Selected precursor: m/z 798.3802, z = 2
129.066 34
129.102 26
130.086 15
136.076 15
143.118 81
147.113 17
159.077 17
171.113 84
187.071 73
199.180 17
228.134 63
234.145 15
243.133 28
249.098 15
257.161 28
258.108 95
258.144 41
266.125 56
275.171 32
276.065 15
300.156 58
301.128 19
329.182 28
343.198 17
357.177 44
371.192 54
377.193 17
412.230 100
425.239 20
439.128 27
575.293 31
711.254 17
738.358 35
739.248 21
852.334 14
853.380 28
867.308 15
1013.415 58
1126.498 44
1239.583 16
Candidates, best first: {"VAGELLC[+57.0215]DYYHQK": "99%"}
Molecular formula: C71H106N18O22S
Bonds covered: 11 of 12
Organism: Treponema denticola
Order taken from the database: V1-A2
Ions assigned: [(129.066, "int AG"), (129.102, "y1-H2O"), (130.086, "y1-NH3"), (136.076, "imm. Y"), (143.118, "a2"), (147.113, "y1"), (159.077, "int GE-CO"), (171.113, "b2"), (187.071, "int GE"), (228.134, "b3"), (243.133, "int EL"), (257.161, "y2-H2O"), (258.108, "int AGE"), (258.144, "y2-NH3"), (266.125, "int HQ"), (275.171, "y2"), (276.065, "int C[+57.0215]D"), (300.156, "int GEL"), (301.128, "int YH"), (329.182, "a4"), (357.177, "b4"), (371.192, "int AGEL"), (412.230, "y3"), (439.128, "int C[+57.0215]DY"), (575.293, "y4"), (738.358, "y5"), (853.380, "y6"), (1013.415, "y7"), (1126.498, "y8"), (1239.583, "y9")]

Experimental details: Derived from Treponema denticola ATCC 35405. Label-free proteomics of Treponema denticola outer membrane vesicles and cellular fractions to localise outer membrane proteins and lipoproteins. Whole cell samples are compared with other fractions across replicates. Experimental condition: strain: ATCC 35405. Digestion of the proteins employed trypsin. These spectra were measured on Q Exactive.